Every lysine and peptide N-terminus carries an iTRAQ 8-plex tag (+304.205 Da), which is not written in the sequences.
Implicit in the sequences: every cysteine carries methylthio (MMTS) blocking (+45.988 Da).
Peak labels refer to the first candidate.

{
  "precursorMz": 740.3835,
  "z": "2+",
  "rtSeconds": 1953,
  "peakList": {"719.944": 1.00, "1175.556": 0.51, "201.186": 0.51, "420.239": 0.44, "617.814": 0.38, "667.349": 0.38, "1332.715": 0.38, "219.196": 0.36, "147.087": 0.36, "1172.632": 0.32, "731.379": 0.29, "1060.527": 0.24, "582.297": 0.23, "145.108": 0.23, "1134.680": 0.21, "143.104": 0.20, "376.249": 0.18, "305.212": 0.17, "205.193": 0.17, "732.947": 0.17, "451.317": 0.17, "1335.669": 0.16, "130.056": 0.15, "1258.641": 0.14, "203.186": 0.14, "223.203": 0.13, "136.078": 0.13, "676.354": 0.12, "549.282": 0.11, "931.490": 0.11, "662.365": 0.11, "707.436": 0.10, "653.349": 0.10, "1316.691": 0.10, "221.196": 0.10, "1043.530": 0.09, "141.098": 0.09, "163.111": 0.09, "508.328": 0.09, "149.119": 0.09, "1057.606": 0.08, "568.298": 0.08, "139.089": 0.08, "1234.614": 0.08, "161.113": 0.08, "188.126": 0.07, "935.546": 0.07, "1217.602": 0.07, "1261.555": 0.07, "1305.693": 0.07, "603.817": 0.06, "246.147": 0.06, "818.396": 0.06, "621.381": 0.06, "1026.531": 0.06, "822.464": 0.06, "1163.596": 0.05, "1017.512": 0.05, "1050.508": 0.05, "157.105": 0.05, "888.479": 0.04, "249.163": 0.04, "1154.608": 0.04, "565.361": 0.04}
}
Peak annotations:
| m/z | ion |
|---|---|
| 420.239 | b1 |
| 617.814 | b8²⁺ |
| 667.349 | b9²⁺ |
| 731.379 | y6 |
| 1060.527 | y9 |
| 582.297 | b7²⁺ |
| 305.212 | cleaved tag |
| 549.282 | b2 |
| 931.490 | y8 |
| 662.365 | b3 |
| 1234.614 | b8 |
| 1217.602 | b8-NH3 |
| 246.147 | y2 |
| 818.396 | y7 |
| 1163.596 | b7 |
| 1017.512 | b6-NH3 |
| 888.479 | b5-NH3 |
Rank 1: DEISREEAVQ
Match confidence: 0.99
Modified residues: only the fixed ones
Bonds covered: 7 of 9
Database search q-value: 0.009
Specificity: one end was not made by the enzyme
Stretches of unproven order: R5-E7

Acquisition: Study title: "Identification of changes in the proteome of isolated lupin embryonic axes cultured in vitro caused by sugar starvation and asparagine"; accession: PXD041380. Organisms in this study: Lupinus albus and Lupinus mutabilis. Proteins were proteolysed with trypsin. The peptides were measured on Q Exactive.